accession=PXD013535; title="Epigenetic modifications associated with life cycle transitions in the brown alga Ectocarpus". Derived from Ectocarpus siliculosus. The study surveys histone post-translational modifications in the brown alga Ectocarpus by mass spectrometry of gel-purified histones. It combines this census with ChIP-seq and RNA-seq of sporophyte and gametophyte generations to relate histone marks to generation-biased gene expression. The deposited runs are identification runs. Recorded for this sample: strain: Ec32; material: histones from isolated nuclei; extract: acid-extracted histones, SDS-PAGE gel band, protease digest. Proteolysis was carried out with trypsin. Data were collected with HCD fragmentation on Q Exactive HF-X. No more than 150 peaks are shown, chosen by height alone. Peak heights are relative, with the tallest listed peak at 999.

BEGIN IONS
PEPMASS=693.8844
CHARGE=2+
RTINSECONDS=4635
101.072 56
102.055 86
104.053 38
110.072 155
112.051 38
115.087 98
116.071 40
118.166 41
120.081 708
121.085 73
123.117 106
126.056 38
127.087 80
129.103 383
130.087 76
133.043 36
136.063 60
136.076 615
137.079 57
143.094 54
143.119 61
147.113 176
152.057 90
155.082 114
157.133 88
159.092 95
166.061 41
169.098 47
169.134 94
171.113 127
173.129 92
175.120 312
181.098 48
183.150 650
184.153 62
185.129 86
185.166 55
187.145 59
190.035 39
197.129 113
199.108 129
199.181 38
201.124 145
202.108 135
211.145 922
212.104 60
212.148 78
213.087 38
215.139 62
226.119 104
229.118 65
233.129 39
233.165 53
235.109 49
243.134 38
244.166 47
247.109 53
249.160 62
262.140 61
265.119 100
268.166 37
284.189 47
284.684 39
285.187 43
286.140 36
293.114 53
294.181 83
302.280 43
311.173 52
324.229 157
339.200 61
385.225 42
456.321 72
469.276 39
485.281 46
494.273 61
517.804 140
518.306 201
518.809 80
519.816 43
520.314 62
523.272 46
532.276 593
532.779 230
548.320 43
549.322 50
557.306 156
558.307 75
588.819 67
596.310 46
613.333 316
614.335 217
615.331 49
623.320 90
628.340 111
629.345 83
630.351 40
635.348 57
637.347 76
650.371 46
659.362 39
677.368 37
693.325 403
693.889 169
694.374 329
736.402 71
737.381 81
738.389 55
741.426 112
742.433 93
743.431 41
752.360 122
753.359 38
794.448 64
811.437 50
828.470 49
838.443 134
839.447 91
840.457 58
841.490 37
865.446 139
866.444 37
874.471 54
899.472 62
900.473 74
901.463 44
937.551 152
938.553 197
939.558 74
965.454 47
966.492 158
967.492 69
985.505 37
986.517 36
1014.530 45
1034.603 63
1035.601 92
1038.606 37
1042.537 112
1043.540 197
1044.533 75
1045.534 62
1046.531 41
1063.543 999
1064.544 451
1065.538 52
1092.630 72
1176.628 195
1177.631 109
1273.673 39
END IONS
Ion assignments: imm. E 102.06; imm. F 120.08; imm. F+i 121.09; internal PT-CO 171.11; y1 175.12; internal PT-H2O 181.10; a2 183.15; a2+i 184.15; internal TL-CO 187.15; internal TL-H2O 197.13; internal PT 199.11; b2 211.15; b2+i 212.15; internal TL 215.14; internal LE 243.13; b3 324.23; y4 494.27; y9-H2O²⁺ 523.27; y9²⁺ 532.28; y9²⁺+i 532.78; y10²⁺ 588.82; y5 623.32; y11-H2O²⁺ 628.34; y11²⁺ 637.35; precursor²⁺ 693.89; y6 752.36; y6+i 753.36; y7 865.45; y7+i 866.44; y8 966.49; y8+i 967.49; y9 1063.54; y9+i 1064.54; y9+2i 1065.54; y10 1176.63; y10+i 1177.63; y11 1273.67
Leading candidate: LPLPTLEETFAR, 0.99
Chemical formula: C64H103N15O19
Monoisotopic mass: 1385.7555 Da
Precursor mass error: -0.9 ppm
Share of listed intensity explained: 43%
Organism: Ectocarpus siliculosus
Order not shown by the fragments: T9-A11
Likely co-fragmented peptide: RLDLDPQFGPPVLAPAVDR (3+), giving y5 557.31; b5 613.33; y7 741.43; b7 838.44; y9 937.55; y10 1034.60; b9 1042.54